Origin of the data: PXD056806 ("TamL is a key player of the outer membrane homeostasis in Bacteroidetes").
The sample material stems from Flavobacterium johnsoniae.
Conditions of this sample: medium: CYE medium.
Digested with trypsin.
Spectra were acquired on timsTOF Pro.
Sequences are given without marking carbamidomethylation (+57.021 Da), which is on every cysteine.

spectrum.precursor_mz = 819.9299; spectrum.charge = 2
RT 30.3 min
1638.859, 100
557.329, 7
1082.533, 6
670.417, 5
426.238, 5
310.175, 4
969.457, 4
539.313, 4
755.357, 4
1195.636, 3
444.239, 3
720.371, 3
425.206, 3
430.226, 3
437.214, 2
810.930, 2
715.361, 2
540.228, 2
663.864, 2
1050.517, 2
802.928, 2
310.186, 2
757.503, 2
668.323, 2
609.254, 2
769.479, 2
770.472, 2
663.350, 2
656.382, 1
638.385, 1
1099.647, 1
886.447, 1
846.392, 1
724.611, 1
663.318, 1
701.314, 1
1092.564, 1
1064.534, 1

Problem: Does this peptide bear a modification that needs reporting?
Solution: None to report.

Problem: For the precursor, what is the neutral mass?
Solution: 1637.845 Da, found by subtracting 1.00728 from the m/z and multiplying the difference by 2.

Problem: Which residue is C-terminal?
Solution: Lysine, written K.

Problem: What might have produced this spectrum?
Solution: ISDKIIVDSKDDYK, 0.99

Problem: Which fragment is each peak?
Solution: 310.175 = y2 | 425.206 = y3 | 426.238 = b4-H2O | 430.226 = internal VDSK | 444.239 = b4 | 539.313 = b5-H2O | 540.228 = y4 | 557.329 = b5 | 668.323 = y5 | 670.417 = b6 | 755.357 = y6 | 769.479 = b7 | 810.930 = precursor-H2O^2+ | 969.457 = y8 | 1064.534 = y9-H2O | 1082.533 = y9 | 1099.647 = b10 | 1195.636 = y10 | 1638.859 = precursor

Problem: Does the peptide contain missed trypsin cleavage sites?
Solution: 2: after K4 and K10.

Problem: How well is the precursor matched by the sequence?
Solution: The computed m/z is 819.9329; the error is therefore -3.6 ppm.